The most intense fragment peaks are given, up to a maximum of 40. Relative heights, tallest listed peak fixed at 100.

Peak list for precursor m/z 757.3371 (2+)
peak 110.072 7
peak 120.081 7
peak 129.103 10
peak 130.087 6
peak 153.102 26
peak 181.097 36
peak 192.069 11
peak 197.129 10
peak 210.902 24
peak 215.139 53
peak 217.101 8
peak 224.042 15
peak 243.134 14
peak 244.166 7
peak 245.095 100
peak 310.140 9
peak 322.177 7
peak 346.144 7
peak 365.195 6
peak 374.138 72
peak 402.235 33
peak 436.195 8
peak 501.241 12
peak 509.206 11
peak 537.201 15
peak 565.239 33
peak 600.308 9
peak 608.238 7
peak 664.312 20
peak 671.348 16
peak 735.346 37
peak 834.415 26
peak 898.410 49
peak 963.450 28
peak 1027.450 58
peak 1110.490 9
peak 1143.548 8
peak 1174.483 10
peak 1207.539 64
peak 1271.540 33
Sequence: ELPM(ox)EYAVEM(ox)NR
ID confidence: 0.99
Elemental formula: C63H100N16O23S2
Theoretical neutral mass: 1512.6589 Da
Precursor mass error: +0.5 ppm
Protein match: Iron-sulfur cluster assembly protein SufB (sufB, O32162)
Precursor neutral mass: 1512.660 Da
Residues whose order the peaks leave open: E1-L2, M10-R12
Peak identities:
internal-PM(ox)E 374.138
y_10-CH4SO 1207.539
y_8 1027.450
a_2 215.139
y_7 898.410
y_6 735.346
y_4 565.239
y_10 1271.540
y_8-CH4SO 963.450
y_7-CH4SO 834.415
y_5 664.312
y_6-CH4SO 671.348
internal-PM(ox)EY 537.201
b_2 243.134
y_4-CH4SO 501.241
y_9 1174.483
y_9-CH4SO 1110.490
y_5-CH4SO 600.308
y_3 436.195
internal-PM(ox)EYA 608.238
b_3-H2O 322.177

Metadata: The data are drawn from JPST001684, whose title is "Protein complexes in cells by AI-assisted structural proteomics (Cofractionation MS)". Biological source: Bacillus subtilis subsp. subtilis str. 168. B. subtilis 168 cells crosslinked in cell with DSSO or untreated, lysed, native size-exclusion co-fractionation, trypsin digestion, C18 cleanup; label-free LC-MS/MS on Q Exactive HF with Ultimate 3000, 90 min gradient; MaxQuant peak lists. Recorded for this sample: strain: 168. The sample was digested using trypsin.